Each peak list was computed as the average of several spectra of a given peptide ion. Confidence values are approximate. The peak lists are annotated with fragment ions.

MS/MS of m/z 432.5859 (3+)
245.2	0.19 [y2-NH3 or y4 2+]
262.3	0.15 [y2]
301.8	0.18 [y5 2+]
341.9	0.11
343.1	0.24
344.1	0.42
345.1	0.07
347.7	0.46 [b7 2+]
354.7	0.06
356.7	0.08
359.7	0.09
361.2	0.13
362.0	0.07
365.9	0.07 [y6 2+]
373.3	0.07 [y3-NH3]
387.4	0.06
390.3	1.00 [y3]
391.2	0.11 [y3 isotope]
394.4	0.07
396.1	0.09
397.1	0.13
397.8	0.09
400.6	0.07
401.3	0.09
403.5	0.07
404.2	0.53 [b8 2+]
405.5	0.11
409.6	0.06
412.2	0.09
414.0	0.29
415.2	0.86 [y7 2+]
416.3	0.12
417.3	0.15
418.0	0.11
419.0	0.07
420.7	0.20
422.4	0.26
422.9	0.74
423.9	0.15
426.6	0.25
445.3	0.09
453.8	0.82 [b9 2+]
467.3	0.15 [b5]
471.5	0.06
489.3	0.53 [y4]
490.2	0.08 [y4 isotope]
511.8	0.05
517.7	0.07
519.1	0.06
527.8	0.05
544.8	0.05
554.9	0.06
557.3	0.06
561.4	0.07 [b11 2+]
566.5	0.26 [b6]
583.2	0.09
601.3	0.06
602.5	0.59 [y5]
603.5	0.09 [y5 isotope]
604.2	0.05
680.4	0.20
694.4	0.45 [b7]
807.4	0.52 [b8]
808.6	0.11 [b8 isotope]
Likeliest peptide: VPQAAVQLVQSR
Confidence: 0.99
Competing matches: -
Modifications: none; Chemical formula: C56H98N18O17; Theoretical neutral mass: 1294.7357 Da; Bond coverage: 7 of 11; Protein's organism: Schizosaccharomyces pombe; Stretches of unproven order: V1-A5

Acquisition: In terms of species, the sample is from Schizosaccharomyces pombe. Tandem mass spectra were obtained by CID. The fragment scans are low resolution (about ±0.5 m/z).